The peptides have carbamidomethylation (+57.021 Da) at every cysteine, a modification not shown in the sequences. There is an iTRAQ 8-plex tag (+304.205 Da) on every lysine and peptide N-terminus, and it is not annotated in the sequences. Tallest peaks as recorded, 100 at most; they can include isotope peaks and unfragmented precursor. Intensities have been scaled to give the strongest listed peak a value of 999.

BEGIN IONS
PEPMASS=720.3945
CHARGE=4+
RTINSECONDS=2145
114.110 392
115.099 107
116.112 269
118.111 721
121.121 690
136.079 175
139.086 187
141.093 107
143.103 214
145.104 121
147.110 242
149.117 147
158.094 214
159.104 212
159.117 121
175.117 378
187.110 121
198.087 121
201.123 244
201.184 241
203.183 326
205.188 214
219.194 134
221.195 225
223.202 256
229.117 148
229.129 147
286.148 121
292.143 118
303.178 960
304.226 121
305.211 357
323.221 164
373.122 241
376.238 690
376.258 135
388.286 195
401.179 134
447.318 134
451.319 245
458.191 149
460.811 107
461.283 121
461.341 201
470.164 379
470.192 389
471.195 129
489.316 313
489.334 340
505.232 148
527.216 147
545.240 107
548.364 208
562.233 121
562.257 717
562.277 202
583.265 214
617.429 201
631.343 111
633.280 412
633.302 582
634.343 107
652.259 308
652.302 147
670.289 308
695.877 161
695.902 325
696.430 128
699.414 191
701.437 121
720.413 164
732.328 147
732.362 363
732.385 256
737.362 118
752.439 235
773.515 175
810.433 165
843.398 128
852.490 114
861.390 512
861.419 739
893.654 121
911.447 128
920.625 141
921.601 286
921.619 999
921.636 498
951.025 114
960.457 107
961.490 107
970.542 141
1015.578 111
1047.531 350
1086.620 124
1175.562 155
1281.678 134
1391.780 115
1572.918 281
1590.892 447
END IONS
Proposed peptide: ALKPPCDLSLQSVEVAGSDGAR
Match confidence: near certain
Monoisotopic mass: 2877.5480 Da | Intensity explained: 42% | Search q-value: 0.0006 | Organism: Felis catus | Observed mass: 2877.549 Da | Order not fixed by the main ion series: A1-L2, P4-D7, Q11-S12, S18-D19, G20-A21
Identified fragments: 114.110 is reporter ion, 116.112 is reporter ion, 118.111 is reporter ion, 121.121 is reporter ion, 158.094 is y1-NH3, 175.117 is y1, 229.129 is y2-NH3, 286.148 is y3-NH3, 303.178 is y3, 305.211 is whole tag, 401.179 is y4-NH3, 461.341 is a2, 489.334 is b2, 505.232 is y5, 545.240 is y6-NH3, 562.257 is y6, 633.302 is y7, 670.289 is internal PPCDLS, 695.902 is b7(2+), 732.362 is y8, 752.439 is b8(2+), 843.398 is y9-H2O, 852.490 is b10(2+), 861.419 is y9, 893.654 is a3, 921.636 is b3, 951.025 is b12-H2O(2+), 960.457 is y10, 1175.562 is y12, 1572.918 is b9-H2O, 1590.892 is b9

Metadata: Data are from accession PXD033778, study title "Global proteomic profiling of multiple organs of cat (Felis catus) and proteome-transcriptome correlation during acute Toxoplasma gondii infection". Sample source (organism): Felis catus. Sample details: time: 7 days post-infection. The digesting enzyme was trypsin. Instrument for these spectra: TripleTOF 5600.